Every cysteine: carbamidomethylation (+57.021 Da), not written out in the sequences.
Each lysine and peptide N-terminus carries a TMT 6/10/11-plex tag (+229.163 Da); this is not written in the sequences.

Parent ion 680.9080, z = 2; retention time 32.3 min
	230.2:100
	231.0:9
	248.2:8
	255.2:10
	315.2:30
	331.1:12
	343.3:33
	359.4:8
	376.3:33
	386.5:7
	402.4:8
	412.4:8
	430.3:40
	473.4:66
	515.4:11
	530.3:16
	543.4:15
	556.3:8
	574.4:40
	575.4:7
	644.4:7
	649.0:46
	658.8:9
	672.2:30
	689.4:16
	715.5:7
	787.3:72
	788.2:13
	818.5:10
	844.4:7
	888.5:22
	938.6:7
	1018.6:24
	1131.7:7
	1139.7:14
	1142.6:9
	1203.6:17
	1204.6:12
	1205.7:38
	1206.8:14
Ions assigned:
315.2 → a1
343.3 → b1
359.4 → y1-NH3
376.3 → y1
402.4 → a2
412.4 → b2-H2O
430.3 → b2
473.4 → y2
515.4 → a3
543.4 → b3
556.3 → y3-H2O
574.4 → y3
575.4 → y3 M+1
644.4 → a4
672.2 → p-H2O++
689.4 → y4
787.3 → b5
788.2 → b5 M+1
818.5 → y5
888.5 → b6
1018.6 → y7
Peptide: LSLEDTPK (confidence 99%)
Modified residues: only the fixed ones; Molecular formula: C55[13C]8H107N11[15N]2O19; Monoisotopic mass: 1359.8015 Da; Error: -0.1 ppm; Matched intensity: 59%; Cleavages seen: 7 of 7; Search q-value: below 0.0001; Neutral mass: 1359.801 Da

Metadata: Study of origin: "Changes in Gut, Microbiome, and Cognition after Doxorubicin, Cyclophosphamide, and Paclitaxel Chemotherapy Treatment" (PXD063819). Source organism: Mus musculus. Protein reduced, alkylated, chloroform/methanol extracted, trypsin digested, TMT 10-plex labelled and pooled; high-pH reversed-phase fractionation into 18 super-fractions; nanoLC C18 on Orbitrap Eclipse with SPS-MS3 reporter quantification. For digestion, trypsin was used. Measurements were performed with Orbitrap Eclipse as the instrument. The fragment scans are low resolution (about ±0.5 m/z).